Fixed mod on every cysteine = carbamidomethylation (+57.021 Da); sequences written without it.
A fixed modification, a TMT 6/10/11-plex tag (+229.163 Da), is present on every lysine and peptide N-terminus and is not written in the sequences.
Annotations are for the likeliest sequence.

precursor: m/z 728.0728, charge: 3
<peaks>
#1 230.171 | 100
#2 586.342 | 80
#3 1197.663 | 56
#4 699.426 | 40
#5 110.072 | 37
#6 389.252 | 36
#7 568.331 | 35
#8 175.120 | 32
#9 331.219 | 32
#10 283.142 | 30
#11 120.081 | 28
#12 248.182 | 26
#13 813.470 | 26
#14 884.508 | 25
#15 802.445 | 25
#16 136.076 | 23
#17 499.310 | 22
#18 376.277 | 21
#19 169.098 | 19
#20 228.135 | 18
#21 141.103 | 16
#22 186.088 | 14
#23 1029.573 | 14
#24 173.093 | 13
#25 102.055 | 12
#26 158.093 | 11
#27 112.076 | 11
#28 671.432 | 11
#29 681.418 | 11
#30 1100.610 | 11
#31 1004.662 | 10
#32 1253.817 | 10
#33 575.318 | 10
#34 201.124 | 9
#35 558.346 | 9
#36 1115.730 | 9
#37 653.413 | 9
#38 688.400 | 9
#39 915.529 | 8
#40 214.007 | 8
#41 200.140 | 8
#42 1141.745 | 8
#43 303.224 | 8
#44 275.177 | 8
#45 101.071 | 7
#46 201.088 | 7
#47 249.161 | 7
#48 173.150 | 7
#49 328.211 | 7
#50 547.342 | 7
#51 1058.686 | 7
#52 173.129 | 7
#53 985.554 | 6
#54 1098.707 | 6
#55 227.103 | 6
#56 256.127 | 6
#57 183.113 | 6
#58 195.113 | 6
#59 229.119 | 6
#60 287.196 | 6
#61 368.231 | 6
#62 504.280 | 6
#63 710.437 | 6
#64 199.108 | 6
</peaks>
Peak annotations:
175.12  y1 +R
389.25  y3 +LT
504.28  y4 +D
575.32  y5 +A
688.40  y6 +L
802.45  y7 +N
915.53  y8 +I
1029.57  y9 +N
1100.61  y10 +A
1197.66  y11 +P
331.22  b1 +T
499.31  b3 +PA
586.34  b4 +S
699.43  b5 +I
813.47  b6 +N
884.51  b7 +A
985.55  b8 +T
158.09  y1-17
568.33  b4-18
681.42  b5-18
303.22  a1
558.35  a4
671.43  a5
141.10  int. PA-28
169.10  int. PA
173.09  int. AT
173.13  int. SI-28
183.11  int. SI-18
186.09  int. NA
199.11  int. TP
200.14  int. IN-28
201.12  int. SI
228.14  int. IN
229.12  int. DL
283.14  int. PAN
230.17  intact tag
Peptide: TPASINATPANINLADLTR
ID confidence: almost certain, 99%
Could also be: none in contention
Calculated mass: 2181.1956 Da
Error: +0.4 ppm
Matched intensity: 71%
Backbone bonds with an ion: 16 of 18
Protein: Transcription elongation factor SPT6 (SUPT6H, Q7KZ85)
Position in protein: 1532-1550
Order not shown by the fragments: P2-A3, L17-T18

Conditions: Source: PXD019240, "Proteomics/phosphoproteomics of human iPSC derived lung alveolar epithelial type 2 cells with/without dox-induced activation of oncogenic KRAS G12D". Organism: Homo sapiens. Experimental condition: strain: iPSC line with NKX2-1 GFP and SFTPC tdTomato reporters; material: iPSC-derived alveolar epithelial type 2 cells; genotype: doxycycline-inducible KRAS G12D in AAVS1; extract: whole proteome; tmt mix: doxycycline vs vehicle. Proteins were cut into peptides with trypsin. The instrument was Q Exactive HF-X. The software merged each recognised isotope cluster into one peak at charge 1.